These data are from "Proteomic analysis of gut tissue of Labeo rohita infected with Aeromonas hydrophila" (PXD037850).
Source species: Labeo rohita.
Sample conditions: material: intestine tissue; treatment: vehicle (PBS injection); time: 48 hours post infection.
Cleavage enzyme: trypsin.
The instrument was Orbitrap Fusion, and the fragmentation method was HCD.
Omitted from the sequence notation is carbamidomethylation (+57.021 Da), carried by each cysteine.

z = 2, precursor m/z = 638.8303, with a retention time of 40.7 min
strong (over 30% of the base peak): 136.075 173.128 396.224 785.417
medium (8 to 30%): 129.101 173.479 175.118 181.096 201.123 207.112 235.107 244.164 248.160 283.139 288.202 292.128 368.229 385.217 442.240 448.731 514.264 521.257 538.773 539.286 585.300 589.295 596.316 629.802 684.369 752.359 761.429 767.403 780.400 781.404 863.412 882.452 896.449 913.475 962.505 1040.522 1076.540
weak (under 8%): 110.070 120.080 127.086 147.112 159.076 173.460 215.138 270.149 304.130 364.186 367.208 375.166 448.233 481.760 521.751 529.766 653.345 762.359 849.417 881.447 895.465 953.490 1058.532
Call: SLYQTVAEHTK
Estimated confidence: 0.99
Modified residues: none
Formula: C56H89N15O19
Matched intensity: 49%
Neutral mass: 1275.646 Da
Peak assignments:
110.070 Imm-H
129.101 y1-H2O
136.075 Imm-Y
147.112 y1
173.128 a2
201.123 b2
248.160 y2
292.128 YQ internal
364.186 b3
367.208 y3-H2O
385.217 y3
448.233 y8-H2O^2
448.731 y8-NH3^2
514.264 y4
529.766 y9-H2O^2
538.773 y9^2
585.300 y5
684.369 y6
767.403 y7-H2O
785.417 y7
895.465 y8-H2O
896.449 y8-NH3
913.475 y8
1058.532 y9-H2O
1076.540 y9